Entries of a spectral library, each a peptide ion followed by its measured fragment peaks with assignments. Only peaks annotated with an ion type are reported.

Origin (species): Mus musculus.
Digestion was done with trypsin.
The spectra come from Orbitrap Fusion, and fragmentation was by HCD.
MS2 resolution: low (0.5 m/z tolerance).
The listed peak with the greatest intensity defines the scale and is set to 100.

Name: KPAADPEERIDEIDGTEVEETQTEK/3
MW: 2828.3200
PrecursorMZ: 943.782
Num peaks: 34
129.15 13 y1-H2O
147.09 6 y1
226.16 8 b2
258.09 3 y2-H2O
279.14 3 b3-H2O
355.21 8 b7++
368.25 4 b4
377.28 7 y3
465.21 3 b5-H2O
483.29 21 b5
484.22 6 b5 isotope
606.34 7 y5
611.85 10 b11++
676.44 3 b12++
735.36 5 y6
781.57 4 b14-H2O++
790.75 20 b14++
864.42 8 y7
865.49 4 y7 isotope
869.62 5 b16++
901.40 23 y24+++
934.32 13 b17++
938.23 100 prec-H2O+++
983.63 12 b18++
1048.42 8 b19++
1061.24 6 y18++
1107.70 5 b10
1112.77 7 b20++
1174.29 58 y20++
1250.63 9 y11
1251.61 6 y11 isotope
1267.41 8 y22++
1302.87 16 y23++
1351.43 30 y24++
Est. probability: 0.99